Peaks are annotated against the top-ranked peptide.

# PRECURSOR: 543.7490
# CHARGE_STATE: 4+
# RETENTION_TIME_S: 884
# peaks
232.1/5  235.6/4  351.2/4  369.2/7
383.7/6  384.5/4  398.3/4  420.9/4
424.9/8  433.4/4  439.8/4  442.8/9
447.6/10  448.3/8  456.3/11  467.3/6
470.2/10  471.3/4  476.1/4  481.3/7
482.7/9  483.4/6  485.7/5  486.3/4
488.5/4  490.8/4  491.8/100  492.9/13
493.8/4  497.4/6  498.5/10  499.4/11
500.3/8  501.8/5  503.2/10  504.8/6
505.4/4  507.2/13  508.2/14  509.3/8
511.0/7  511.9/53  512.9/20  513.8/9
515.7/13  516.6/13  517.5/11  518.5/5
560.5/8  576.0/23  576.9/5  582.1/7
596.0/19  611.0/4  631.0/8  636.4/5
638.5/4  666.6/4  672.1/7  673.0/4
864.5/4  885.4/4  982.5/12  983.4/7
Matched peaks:
ion	m/z
y2	232.1
y3	369.2
y4 or y12^3	470.2
b5-18	481.3
y8^2	491.8
b5	499.4
b9^2	511.9
b10^2	560.5
y10^2	576.0
b11^2	596.0
y11-18^2	631.0
b6	636.4
y7	885.4
y8	982.5
y8 isotope	983.4
Likeliest peptide: ASALRHEEQPAPGY(+79.97)DTHGR
Match probability: 99%
Alternatives: nothing close
PTMs: phosphorylation on Y14; Molecular formula: C88H135N30O33P; Error: +5.7 ppm; Bonds covered: 8 of 18; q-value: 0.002; Species: Homo sapiens; Residues whose order the peaks leave open: A1-R5, E7-Q9, G13-T16, G18-R19

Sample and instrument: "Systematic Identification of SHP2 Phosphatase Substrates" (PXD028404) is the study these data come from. The sample was prepared from Homo sapiens. Sample conditions: strain: HEK293 SHP2 knockout; material: cells; genotype: SHP2 C459S/D425A substrate-trapping mutant; treatment: EGF; extract: SHP2 substrate-trap immunoprecipitation, PolyMAC phosphopeptide enrichment. The peptides come from proteins digested with trypsin. Acquisition: CID on LTQ Orbitrap Velos. Expect fragment mass errors of up to 0.5 m/z.